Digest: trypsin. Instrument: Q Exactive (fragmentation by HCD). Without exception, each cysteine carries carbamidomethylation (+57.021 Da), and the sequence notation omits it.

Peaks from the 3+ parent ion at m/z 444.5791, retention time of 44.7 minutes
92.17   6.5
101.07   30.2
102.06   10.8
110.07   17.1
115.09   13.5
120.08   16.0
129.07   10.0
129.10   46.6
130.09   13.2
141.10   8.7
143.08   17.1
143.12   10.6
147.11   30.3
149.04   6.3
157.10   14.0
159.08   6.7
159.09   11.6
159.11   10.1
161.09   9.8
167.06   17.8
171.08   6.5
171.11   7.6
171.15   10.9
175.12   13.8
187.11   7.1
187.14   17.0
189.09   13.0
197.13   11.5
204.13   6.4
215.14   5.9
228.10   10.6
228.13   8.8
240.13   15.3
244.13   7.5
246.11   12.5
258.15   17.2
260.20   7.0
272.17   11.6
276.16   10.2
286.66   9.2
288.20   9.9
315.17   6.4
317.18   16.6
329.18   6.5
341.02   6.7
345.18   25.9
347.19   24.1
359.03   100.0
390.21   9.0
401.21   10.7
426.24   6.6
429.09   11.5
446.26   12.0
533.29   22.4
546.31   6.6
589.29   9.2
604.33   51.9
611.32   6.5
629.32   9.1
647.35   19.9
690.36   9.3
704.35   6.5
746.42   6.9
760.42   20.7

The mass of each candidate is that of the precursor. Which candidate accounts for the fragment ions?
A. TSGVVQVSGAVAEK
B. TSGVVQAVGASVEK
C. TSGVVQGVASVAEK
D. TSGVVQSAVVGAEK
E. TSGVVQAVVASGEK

C fits best. Matched b and y ions by option: 8 for A, 7 for B, 11 for C, 7 for D and 6 for E.

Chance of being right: 0.99
Annotation: 604.33: y6, 129.10: y1-H2O, 147.11: y1, 101.07: imm Q, 345.18: b4, 347.19: y3, 533.29: y5, 760.42: y8, 258.15: y2-H2O, 317.18: a4, 130.09: y1-NH3, 189.09: b2, 246.11: b3, 446.26: y4, 102.06: imm E, 228.10: b3-H2O, 276.16: y2, 161.09: a2, 629.32: b7, 228.13: internal GVA, 244.13: internal SGV, 426.24: b5-H2O, 171.08: b2-H2O, 329.18: y3-H2O, 611.32: b7-H2O, 315.17: internal GVAS